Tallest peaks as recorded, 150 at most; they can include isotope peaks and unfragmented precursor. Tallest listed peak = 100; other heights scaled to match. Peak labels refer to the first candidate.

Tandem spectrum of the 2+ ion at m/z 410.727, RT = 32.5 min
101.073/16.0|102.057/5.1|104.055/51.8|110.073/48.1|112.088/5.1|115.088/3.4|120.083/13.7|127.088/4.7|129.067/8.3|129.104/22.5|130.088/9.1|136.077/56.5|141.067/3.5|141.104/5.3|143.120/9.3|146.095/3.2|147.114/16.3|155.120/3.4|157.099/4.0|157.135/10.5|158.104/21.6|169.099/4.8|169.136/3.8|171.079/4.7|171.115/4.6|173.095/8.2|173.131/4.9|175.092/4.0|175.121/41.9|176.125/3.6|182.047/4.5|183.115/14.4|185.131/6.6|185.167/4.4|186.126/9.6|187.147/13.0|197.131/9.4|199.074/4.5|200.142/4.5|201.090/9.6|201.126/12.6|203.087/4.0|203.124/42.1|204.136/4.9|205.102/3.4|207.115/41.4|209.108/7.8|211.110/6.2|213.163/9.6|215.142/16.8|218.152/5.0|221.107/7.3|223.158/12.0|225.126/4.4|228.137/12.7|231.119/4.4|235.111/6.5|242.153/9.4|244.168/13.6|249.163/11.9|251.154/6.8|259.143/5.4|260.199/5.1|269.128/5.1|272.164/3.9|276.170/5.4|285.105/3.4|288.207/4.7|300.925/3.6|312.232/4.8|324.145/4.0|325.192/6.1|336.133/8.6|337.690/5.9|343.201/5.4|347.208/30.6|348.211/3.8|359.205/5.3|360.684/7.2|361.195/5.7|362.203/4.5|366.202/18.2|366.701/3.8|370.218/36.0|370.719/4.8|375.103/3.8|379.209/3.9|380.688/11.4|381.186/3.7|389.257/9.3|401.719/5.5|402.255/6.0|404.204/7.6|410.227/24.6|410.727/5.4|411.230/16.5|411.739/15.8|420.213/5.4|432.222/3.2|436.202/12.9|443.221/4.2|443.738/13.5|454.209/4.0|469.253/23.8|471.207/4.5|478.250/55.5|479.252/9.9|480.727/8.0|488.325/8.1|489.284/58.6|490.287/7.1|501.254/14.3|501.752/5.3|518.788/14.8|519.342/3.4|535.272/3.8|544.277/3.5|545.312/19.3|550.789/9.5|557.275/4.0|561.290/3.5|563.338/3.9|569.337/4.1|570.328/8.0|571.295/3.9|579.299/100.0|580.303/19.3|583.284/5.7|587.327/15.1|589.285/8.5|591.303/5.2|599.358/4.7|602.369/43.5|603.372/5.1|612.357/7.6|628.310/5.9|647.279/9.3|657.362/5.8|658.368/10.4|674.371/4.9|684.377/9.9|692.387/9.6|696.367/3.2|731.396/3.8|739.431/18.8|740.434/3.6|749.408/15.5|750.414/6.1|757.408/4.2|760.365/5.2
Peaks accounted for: 101.073 a2; 104.055 M immonium; 112.088 R-NH3 immonium; 129.067 b2; 175.121 y1; 176.125 y1 M+1; 231.119 y4-NH3²⁺; 242.153 b3; 259.143 y2-NH3; 272.164 int. GLT; 276.170 y2; 325.192 b4-H2O; 337.690 y6-H2O²⁺; 343.201 b4; 347.208 y3; 348.211 y3 M+1; 366.202 y7-H2O²⁺; 366.701 y7-H2O²⁺ M+1; 401.719 precursor-H2O²⁺; 410.727 precursor²⁺; 478.250 y4; 479.252 y4 M+1; 561.290 y5-H2O; 579.299 y5; 580.303 y5 M+1; 674.371 y6-H2O; 692.387 y6; 731.396 y7-H2O; 749.408 y7; 750.414 y7 M+1
ID: AGLTMATR
Confidence: 99%
Modifications: none | Elemental formula: C33H61N11O11S | Monoisotopic mass: 819.4273 Da | Backbone bonds with an ion: 7 of 7 | Measured neutral mass: 819.439 Da | Peptide ends: one end was not made by the enzyme

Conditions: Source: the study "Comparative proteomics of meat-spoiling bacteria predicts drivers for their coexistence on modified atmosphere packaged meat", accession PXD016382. Sample details: material: bacterial cells; medium: meat simulation medium; time: exponential growth phase. The proteins had been digested by trypsin. The instrument in this experiment was Q Exactive HF-X; ions were fragmented by HCD.